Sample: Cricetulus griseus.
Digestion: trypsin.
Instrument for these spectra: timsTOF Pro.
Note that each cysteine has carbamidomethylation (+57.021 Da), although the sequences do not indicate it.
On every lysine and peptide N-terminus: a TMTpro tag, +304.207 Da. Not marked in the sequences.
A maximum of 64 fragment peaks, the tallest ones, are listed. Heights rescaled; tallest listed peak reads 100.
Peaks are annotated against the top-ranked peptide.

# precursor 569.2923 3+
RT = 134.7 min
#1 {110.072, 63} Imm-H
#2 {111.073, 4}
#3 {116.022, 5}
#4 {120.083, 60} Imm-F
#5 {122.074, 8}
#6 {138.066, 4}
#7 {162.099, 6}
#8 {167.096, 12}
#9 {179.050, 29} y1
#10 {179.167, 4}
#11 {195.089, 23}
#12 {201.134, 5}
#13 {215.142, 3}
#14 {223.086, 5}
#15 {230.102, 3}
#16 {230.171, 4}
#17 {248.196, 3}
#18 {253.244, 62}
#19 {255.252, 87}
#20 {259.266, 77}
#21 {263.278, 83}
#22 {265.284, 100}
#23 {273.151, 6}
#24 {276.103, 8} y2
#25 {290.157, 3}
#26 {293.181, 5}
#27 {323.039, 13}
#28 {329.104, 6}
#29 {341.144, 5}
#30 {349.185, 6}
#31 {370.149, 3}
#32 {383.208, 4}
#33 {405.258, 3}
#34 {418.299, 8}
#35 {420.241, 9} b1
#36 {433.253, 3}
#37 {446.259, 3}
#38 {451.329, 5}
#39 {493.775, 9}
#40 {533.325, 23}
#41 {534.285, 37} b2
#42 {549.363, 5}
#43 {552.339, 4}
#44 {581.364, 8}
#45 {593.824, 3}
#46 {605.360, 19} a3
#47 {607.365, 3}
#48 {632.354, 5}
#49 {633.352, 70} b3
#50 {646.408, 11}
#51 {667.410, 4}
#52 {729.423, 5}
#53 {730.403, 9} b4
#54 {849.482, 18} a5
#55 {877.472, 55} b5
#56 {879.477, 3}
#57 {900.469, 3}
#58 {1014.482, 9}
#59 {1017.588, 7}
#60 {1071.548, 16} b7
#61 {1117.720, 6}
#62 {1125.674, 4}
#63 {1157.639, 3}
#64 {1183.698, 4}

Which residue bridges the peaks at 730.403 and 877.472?
Peak-to-peak difference 147.069; matches phenylalanine (F), residue mass 147.068.

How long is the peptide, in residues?
12 amino acid residues.

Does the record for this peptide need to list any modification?
No modifications to list.

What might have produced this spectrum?
DNVPFHGIVFPC
Confidence: firm, 99%